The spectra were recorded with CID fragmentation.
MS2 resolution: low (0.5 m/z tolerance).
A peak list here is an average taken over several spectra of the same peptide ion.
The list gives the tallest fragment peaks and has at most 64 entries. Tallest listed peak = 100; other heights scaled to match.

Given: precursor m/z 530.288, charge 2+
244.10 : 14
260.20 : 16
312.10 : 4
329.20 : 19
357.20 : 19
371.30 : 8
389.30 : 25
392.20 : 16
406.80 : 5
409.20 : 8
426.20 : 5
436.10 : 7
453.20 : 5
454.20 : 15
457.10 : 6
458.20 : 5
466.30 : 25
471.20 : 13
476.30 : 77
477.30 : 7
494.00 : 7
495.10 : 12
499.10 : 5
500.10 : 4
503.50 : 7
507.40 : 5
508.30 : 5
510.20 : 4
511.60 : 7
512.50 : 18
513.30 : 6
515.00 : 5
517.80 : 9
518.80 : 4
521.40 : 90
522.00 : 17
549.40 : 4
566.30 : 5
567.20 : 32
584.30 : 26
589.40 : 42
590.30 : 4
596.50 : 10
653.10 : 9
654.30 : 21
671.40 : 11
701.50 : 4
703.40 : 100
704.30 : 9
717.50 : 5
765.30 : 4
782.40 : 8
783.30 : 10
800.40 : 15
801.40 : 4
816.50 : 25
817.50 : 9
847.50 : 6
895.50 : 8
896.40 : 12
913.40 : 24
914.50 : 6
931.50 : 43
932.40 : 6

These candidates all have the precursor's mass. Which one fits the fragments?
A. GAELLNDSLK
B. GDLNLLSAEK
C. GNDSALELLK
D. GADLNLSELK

Candidate D.

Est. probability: 99%
Assigned peaks: 244.10 (b3); 260.20 (y2); 329.20 (a4); 357.20 (b4); 371.30 (y3-H2O); 389.30 (y3); 453.20 (b5-H2O); 454.20 (b5-NH3); 466.30 (y8 2+); 471.20 (b5); 476.30 (y4); 477.30 (y4 13C); 521.40 (p-H2O 2+); 566.30 (b6-H2O); 584.30 (b6); 589.40 (y5); 590.30 (y5 13C); 654.30 (b7-NH3); 671.40 (b7); 703.40 (y6); 704.30 (y6 13C); 782.40 (b8-H2O); 783.30 (b8-NH3); 800.40 (b8); 801.40 (b8 13C); 816.50 (y7); 817.50 (y7 13C); 895.50 (b9-H2O); 896.40 (b9-NH3); 913.40 (b9); 931.50 (y8); 932.40 (y8 13C)